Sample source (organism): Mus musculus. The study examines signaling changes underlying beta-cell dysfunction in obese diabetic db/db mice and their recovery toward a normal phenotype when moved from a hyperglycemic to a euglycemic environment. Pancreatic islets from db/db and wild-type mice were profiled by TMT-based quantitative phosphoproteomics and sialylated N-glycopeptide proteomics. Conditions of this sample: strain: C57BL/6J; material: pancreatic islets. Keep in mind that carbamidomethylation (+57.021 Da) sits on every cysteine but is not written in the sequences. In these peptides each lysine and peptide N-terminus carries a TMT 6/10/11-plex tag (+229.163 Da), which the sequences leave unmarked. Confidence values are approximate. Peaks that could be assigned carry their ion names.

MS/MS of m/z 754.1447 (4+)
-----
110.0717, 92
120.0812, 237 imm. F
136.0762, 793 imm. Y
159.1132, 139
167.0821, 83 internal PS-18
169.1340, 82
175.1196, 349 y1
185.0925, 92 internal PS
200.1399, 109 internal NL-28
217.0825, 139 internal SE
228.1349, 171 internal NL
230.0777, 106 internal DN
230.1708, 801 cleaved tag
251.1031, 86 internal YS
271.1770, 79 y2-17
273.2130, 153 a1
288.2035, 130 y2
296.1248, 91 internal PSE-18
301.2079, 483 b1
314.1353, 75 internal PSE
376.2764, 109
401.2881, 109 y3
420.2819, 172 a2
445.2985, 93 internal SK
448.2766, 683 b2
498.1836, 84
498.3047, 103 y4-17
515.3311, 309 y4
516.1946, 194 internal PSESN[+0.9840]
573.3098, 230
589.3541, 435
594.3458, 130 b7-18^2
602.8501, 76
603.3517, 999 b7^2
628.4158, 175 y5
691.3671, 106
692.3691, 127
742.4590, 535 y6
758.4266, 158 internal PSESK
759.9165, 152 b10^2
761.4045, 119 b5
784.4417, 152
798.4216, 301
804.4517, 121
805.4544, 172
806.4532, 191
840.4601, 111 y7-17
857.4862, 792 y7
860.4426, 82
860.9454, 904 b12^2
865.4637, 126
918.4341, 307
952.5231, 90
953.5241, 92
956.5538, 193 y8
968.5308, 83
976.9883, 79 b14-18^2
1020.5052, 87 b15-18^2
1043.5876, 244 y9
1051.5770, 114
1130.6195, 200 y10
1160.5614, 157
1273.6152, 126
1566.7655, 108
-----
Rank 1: AFPSESKPSESN[+0.9840]YSSVDNLNLLR
Confidence: 0.99
Modifications: deamidation on N12
Precursor error: +1.7 ppm
Bonds covered: 16 of 22
From protein: Secretogranin-3 (Scg3, P47867)
Residues: 60-82
Taxon: Mus musculus
Precursor neutral mass: 3012.550 Da
Order not fixed by the main ion series: P3-E5, S6-K7, P8-E10, S11-N12